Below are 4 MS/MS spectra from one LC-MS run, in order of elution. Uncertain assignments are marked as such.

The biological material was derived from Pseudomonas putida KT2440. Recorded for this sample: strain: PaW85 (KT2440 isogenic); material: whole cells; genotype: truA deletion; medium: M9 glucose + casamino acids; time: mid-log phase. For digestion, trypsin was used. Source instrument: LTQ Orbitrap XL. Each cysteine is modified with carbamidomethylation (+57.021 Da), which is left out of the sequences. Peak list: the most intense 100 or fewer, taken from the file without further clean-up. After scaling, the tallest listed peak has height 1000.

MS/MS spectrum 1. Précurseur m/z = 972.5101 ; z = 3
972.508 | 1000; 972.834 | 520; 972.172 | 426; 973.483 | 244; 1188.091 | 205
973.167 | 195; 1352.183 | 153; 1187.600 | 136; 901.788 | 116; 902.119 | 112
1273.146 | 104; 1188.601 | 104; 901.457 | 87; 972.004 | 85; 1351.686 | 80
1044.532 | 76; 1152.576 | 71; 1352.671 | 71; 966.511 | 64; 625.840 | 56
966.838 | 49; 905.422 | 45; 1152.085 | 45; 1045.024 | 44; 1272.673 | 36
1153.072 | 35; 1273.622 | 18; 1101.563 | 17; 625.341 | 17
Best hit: VLSAGIATNPNHRPQQDELERLAEQK at M+1
Conf.: 0.60
Lower-ranked matches: something unlisted, 0.40
Assignments: y_24^3 at 901.46 | y_24^3 iso1 at 901.79 | y_24^3 iso2 at 902.12 | parent-NH3^3 at 966.51 | parent-NH3^3 iso1 at 966.84 | y_17^2 at 1044.53 | y_17^2 iso1 at 1045.02 | y_18^2 at 1101.56 | y_19^2 at 1152.09 | y_20^2 at 1187.60 | y_22^2 at 1272.67 | y_24^2 at 1351.69 | y_24^2 iso1 at 1352.18

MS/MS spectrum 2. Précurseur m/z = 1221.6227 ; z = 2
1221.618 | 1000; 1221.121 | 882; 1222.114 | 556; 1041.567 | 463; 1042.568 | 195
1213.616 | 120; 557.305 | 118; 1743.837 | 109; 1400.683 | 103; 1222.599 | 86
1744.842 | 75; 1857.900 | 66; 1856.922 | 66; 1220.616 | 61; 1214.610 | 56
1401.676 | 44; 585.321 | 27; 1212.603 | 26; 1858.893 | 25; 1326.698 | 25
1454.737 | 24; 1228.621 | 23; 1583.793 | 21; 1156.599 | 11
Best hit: LGESVVICEQIGDPATSKGPVER at M+1
Conf.: 0.90
Monoisotopic mass: 2440.2268 Da
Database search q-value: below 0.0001
Order taken from the database: L1-V6, P14-K18, G19-R23
Assignments: y_5 at 557.31 | b_6 at 585.32 | y_10 at 1041.57 | y_10 iso1 at 1042.57 | y_11 at 1156.60 | parent-NH3^2 at 1212.60 | y_12 at 1213.62 | y_12 iso1 at 1214.61 | parent^2 at 1221.12 | parent^2 iso1 at 1221.62 | parent^2 iso2 at 1222.11 | b_11 at 1228.62 | y_13 at 1326.70 | b_13 at 1400.68 | b_13 iso1 at 1401.68 | y_14 at 1454.74 | y_15 at 1583.79 | y_16 at 1743.84 | y_16 iso1 at 1744.84 | y_17 at 1856.92

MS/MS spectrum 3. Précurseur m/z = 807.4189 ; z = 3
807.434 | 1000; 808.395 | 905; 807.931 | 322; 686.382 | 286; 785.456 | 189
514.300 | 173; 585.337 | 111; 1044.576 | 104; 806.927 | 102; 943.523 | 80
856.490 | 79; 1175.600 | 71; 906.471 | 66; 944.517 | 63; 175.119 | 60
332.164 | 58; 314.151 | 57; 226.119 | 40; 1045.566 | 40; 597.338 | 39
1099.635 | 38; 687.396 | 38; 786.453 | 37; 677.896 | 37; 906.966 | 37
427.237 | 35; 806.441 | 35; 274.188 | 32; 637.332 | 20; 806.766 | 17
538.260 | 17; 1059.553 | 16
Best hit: VMTLYPGASPQVMTSAVTAPLER at M+1
Conf.: 0.99
Monoisotopic mass: 2418.2287 Da
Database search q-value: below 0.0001
Order taken from the database: V1-T3, L4-Y5, P6-M13, P20-E22
Assignments: y_1 at 175.12 | int(PQ) at 226.12 | b_3-H2O at 314.15 | b_3 at 332.16 | b_4-H2O at 427.24 | y_4 at 514.30 | int(PGASPQ) at 538.26 | y_5 at 585.34 | y_6 at 686.38 | y_7 at 785.46 | y_7 iso1 at 786.45 | y_8 at 856.49 | y_18^2 at 906.47 | y_18^2 iso1 at 906.97 | y_9 at 943.52 | y_10 at 1044.58

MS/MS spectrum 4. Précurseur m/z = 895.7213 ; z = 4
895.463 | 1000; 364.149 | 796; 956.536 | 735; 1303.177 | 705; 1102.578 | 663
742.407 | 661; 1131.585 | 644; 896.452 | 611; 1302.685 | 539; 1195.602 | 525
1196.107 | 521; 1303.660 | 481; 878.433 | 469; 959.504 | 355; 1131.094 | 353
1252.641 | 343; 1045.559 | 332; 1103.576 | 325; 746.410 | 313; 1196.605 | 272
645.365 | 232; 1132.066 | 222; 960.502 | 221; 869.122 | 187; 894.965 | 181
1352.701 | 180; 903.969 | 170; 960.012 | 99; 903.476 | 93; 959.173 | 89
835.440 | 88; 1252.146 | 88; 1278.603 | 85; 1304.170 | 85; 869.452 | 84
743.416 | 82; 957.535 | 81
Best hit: YAELNLTAVTLEGDAVLHTGFGNHVTLPIEVER at M+1
Conf.: 0.60
Lower-ranked matches: YAELNLTAVTLEGDAVLHTGFGN[+0.9840]HVTLPIEVER, 0.25; something unlisted, 0.15
Either deamidation, or the instrument picked a heavier isotope.
Assignments for the first candidate: b_3 at 364.15 | y_5 at 645.37 | y_6 at 742.41 | y_6 iso1 at 743.42 | parent^4 at 895.46 | y_16^2 at 903.48 | y_8 at 956.54 | y_8 iso1 at 957.54 | y_27^3 at 959.17 | y_27^3 iso1 at 959.50 | y_20^2 at 1102.58 | y_21^2 at 1131.09 | y_22^2 at 1195.60 | y_22^2 iso1 at 1196.11 | y_22^2 iso2 at 1196.61 | y_23^2 at 1252.15 | y_23^2 iso1 at 1252.64 | y_24^2 at 1302.69 | y_24^2 iso1 at 1303.18 | b_25-NH3^2 at 1303.66 | b_25-NH3^2 iso1 at 1304.17